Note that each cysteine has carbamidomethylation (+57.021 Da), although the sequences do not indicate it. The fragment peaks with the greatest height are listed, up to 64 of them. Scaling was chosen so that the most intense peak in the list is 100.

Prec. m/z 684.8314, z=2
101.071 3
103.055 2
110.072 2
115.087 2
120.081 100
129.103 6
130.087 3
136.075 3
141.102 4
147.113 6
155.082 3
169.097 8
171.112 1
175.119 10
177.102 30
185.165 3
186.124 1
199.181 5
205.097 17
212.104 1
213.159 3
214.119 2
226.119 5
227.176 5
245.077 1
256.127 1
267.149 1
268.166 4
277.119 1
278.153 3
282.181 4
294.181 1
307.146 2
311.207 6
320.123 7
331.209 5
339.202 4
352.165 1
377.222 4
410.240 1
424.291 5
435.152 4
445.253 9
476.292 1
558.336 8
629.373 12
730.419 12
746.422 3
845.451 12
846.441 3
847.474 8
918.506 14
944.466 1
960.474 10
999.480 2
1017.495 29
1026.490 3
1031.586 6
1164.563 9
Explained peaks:
| m/z | ion |
|---|---|
| 120.08 | F immonium |
| 175.12 | y(1) |
| 177.10 | a(2) |
| 205.10 | b(2) |
| 320.12 | int. FGD |
| 331.21 | y(3) |
| 352.17 | b(3) |
| 435.15 | int. FGDD |
| 445.25 | y(4) |
| 558.34 | y(5) |
| 629.37 | y(6) |
| 730.42 | y(7) |
| 845.45 | y(8) |
| 960.47 | y(9) |
| 999.48 | y(10)-H2O |
| 1017.50 | y(10) |
| 1164.56 | y(11) |
Possible peptides:
#1 GFFGDDTALNGVR 99%
Error: +0.9 ppm
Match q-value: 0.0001
Protein: Vitelline membrane outer layer protein 1 homolog (LOC115492732, A0A674HPD5)
Position in protein: 72-84
Organism: Taeniopygia guttata
Neutral mass: 1367.648 Da
Order not shown by the fragments: G1-F2, G11-V12
Likely interfering peptide: LGPALATGNVVVMK/2 at m/z 685.40, with y(1) 147.11, b(2) 171.11, b(3) 268.17, y(2) 278.15, b(4) 339.20, y(3) 377.22, y(4) 476.29, y(7) 746.42, y(8) 847.47, y(9) 918.51, y(10) 1031.59

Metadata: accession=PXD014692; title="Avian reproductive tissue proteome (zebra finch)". In terms of species, the sample is from Taeniopygia guttata. Conditions of this sample: run type: fraction series; extract: RIPA buffer protein extract, SDS-PAGE in-gel tryptic digest. Digested with trypsin. The spectra come from Q Exactive, and fragmentation was by HCD.